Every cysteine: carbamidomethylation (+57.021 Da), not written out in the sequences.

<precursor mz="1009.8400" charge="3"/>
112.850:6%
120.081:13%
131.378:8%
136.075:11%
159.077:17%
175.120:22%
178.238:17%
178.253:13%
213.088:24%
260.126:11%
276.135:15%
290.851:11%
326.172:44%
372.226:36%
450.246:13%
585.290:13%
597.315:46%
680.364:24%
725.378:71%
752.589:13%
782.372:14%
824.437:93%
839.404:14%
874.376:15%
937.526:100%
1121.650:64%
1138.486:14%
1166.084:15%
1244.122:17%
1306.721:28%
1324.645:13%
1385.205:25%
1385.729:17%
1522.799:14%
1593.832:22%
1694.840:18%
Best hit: SATPDLLYNDDKTATDNALALVQFFQR, firm
Modified residues: none
Calculated monoisotopic mass: 3026.4985 Da
Precursor error: -0.1 ppm
Share of listed intensity explained: 71%
Bonds covered: 13 of 26
Protein match: Carboxypeptidase (ctsa-2, Q94269)
Species: Caenorhabditis elegans
Measured neutral mass: 3026.498 Da
Order not fixed by the main ion series: S1-A2, P4-L6, L7-T13, T15-D16, N17-A18, L19-A20, F25-Q26
Peak assignments: imm(F) = 120.081, imm(Y) = 136.075, b2 = 159.077, y1 = 175.120, int(PD) = 213.088, b3 = 260.126, int(QF) = 276.135, int(PDL) = 326.172, y3 = 450.246, b6 = 585.290, y4 = 597.315, b7-H2O = 680.364, y5 = 725.378, y6 = 824.437, y7 = 937.526, y9 = 1121.650, y11 = 1306.721, y13 = 1522.799, y14 = 1593.832

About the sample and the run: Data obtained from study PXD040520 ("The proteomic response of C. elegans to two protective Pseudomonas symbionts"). The analysed material came from Caenorhabditis elegans. Experimental condition: material: whole body; genotype: wild type; treatment: Escherichia coli OP50 (control); time: 12 h post L4 (young adult); medium: peptone-free medium plates. Protease used: trypsin. Acquired on Orbitrap Fusion Lumos with HCD.